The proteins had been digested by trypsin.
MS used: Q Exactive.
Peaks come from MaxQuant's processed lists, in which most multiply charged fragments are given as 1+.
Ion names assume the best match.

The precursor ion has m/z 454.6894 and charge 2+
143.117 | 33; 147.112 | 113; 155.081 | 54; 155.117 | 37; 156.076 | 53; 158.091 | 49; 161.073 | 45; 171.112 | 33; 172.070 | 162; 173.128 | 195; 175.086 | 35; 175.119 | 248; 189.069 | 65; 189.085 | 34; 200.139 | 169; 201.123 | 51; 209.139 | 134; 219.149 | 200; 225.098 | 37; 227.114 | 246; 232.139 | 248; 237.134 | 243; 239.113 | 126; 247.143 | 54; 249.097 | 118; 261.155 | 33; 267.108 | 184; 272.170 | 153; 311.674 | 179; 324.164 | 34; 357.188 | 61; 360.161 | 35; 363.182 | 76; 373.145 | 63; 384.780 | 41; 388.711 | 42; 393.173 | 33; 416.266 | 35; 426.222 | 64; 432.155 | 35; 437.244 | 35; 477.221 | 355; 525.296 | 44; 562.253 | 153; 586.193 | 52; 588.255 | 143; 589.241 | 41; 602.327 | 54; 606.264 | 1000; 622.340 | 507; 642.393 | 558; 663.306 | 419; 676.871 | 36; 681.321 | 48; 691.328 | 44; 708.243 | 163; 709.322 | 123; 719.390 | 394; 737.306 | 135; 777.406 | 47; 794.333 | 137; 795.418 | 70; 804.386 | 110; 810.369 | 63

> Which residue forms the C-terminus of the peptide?
Arginine, R.

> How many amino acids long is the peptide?
9 amino acid residues.

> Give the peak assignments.
606.264: y5
477.221: y4
175.119: y1
232.139: y2
172.070: b3
588.255: y5-18
794.333: y7
737.306: y6
239.113: y4^2
363.182: y3
158.091: y1-17
589.241: y5-17
432.155: b5

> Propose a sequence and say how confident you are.
1) GGGMENMGR (99%)

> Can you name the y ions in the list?
y1, y2, y3, y4, y5, y6 and y7.

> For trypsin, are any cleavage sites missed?
Missed cleavages: none.

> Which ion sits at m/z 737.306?
Peak m/z 737.306 -> y6: the last 6 residues (MENMGR), charge 1+.

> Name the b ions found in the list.
b3 and b5.